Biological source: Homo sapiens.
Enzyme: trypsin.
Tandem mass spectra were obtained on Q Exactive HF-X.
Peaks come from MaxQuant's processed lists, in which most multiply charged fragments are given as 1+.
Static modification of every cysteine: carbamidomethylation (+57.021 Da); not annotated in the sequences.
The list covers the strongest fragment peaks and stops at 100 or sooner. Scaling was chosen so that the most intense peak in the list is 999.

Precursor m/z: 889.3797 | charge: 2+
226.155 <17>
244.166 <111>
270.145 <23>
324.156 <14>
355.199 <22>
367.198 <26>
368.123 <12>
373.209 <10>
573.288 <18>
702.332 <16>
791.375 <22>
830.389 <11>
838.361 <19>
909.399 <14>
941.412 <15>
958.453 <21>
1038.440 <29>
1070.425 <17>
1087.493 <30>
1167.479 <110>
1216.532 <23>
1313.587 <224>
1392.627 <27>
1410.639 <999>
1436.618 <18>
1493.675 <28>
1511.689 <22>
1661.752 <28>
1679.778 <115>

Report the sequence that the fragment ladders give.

Converting the precursor at m/z 889.3797 (2+) to neutral mass gives 1776.745 Da.

For the y series, read from the C-terminus and start from water plus a proton (19.018):
y2 244.166: +225.148 = possibly K + P
y3 373.209: +129.043 = E
y5 573.288: +200.079 = possibly A + E
y6 702.332: +129.044 = E
y7 830.389: +128.057 = Q
y8 958.453: +128.064 = Q
y9 1087.493: +129.040 = E
y10 1216.532: +129.039 = E
y11 1313.587: +97.055 = P
y12 1410.639: +97.052 = P
y13 1511.689: +101.050 = T
What is left from the last y ion to MH+: 266.06 = a gap (residues unknown)

That gives [266.06 Da]TPPEEQQE[200.079 Da]E[225.148 Da]; these steps do not settle the rest.

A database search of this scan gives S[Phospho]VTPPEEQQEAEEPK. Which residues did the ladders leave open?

S[Phospho]V accounts for the 266.06 gap (calc. 266.067).
AE accounts for the 200.079 gap (calc. 200.080).
PK accounts for the 225.148 gap (calc. 225.148).
Calculated mass 1776.746 Da; observed 1776.745 Da.

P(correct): 0.95
Assignments:
| m/z | ion |
|---|---|
| 1410.639 | y12 |
| 1313.587 | y11 |
| 244.166 | y2 |
| 1087.493 | y9 |
| 1493.675 | y13-H2O |
| 1392.627 | y12-H2O |
| 367.198 | b4-H3PO4 |
| 270.145 | b3-H3PO4 |
| 1216.532 | y10 |
| 355.199 | y3-H2O |
| 1511.689 | y13 |
| 958.453 | y8 |
| 573.288 | y5 |
| 1436.618 | b13-H3PO4 |
| 226.155 | y2-H2O |
| 702.332 | y6 |
| 324.156 | int(PPE) |
| 368.123 | b3 |
| 830.389 | y7 |
| 373.209 | y3 |